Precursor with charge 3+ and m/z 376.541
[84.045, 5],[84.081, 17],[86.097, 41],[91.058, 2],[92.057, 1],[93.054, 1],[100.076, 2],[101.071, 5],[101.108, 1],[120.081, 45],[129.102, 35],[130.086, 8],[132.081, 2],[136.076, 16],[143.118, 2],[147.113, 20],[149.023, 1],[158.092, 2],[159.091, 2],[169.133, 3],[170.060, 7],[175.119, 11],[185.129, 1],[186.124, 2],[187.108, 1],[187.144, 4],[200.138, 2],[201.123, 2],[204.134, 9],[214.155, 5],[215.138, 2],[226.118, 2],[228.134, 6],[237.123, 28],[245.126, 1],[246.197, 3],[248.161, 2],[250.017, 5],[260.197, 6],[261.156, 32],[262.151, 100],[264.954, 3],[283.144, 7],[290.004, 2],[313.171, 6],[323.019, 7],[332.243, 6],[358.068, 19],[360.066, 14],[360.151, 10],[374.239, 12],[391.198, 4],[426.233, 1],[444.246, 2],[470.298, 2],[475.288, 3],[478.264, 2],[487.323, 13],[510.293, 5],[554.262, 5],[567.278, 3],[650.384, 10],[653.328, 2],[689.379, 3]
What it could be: {"FYKDVTIGGK": 0.99}
Modifications: none
Elemental formula: C53H82N12O15
Theoretical neutral mass: 1126.6023 Da
Explained intensity: 46%
Cleavages seen: 7 of 9
From protein: DUF2911 domain-containing protein (SAMN05444388_11275, A0A1M5TY20)
Taxon: Flavobacterium johnsoniae
Observed mass: 1126.601 Da
Stretches of unproven order: F1-K3
Ion assignments: K-17 immonium = 84.081 | L/I immonium = 86.097 | K immonium = 101.108 | F immonium = 120.081 | y1-18 = 129.102 | y1-17 = 130.086 | Y immonium = 136.076 | y1 = 147.113 | y2-18 = 186.124 | y2-17 = 187.108 | y2 = 204.134 | internal-IGG = 228.134 | y3 = 261.156 | a2 = 283.144 | y4 = 374.239 | internal-KDVT = 444.246 | y5 = 475.288 | b4 = 554.262 | b5 = 653.328 | y7 = 689.379

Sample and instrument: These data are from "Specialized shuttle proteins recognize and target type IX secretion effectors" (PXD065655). The biological source of the sample is Flavobacterium johnsoniae. Protein digestion was performed with trypsin. Analysis was carried out on Q Exactive Plus. The software merged each recognised isotope cluster into one peak at charge 1.